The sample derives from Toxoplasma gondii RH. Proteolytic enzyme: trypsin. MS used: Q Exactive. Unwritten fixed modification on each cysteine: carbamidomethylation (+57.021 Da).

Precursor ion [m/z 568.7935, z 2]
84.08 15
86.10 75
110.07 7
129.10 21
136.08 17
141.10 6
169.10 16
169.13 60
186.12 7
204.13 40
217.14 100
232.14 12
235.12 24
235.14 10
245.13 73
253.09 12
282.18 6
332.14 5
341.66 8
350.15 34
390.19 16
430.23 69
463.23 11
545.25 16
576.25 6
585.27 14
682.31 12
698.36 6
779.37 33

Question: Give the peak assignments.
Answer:
  204.13 y2
  430.23 y4
  545.25 y5
  682.31 y6
  341.66 y6^2+
  779.37 y7
  390.19 y7^2+
  245.13 b2
  129.10 y1-H2O
  186.12 y2-H2O
  217.14 a2
  235.12 int(PH)
  253.09 int(HD)
  350.15 int(PHD)
  463.23 int(LPHD)
  576.25 int(PHDPE)
  84.08 K-NH3 immonium
  86.10 L/I immonium
  110.07 H immonium

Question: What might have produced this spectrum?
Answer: IMLPHDPEGK - 0.99

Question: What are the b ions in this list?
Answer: b2.